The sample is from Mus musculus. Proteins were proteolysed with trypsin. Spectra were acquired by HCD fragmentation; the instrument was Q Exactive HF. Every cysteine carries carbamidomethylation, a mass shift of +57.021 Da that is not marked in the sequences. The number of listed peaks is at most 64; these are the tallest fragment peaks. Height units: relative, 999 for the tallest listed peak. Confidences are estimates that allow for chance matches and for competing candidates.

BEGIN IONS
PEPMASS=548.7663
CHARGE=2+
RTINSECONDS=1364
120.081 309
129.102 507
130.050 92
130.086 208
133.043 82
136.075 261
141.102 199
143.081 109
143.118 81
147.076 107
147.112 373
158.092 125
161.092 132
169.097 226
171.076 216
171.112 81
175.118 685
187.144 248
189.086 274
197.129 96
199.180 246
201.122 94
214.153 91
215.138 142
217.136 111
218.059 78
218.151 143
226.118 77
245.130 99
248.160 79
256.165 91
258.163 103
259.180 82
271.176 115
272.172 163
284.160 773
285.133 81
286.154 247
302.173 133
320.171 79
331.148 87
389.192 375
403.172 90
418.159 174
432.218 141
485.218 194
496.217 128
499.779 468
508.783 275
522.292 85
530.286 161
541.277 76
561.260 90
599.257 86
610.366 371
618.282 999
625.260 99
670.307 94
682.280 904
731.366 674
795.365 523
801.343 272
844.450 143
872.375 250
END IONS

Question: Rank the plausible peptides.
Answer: STIIGESM(ox)SR, probability 99%

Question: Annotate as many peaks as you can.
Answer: 618.282 (y6-CH4SO); 682.280 (y6); 284.160 (b3-H2O); 175.118 (y1); 731.366 (y7-CH4SO); 795.365 (y7); 189.086 (b2); 171.076 (b2-H2O); 844.450 (y8-CH4SO); 432.218 (y4-CH4SO); 302.173 (b3); 161.092 (a2); 496.217 (y4); 158.092 (y1-NH3); 625.260 (y5); 561.260 (y5-CH4SO)

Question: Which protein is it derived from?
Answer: Arginine--tRNA ligase, cytoplasmic (Rars1, Q9D0I9), residues 214 to 223.

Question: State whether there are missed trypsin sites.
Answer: No, none.

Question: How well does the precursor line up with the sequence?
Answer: From the calculated m/z, 548.7688, an error of -4.5 ppm follows.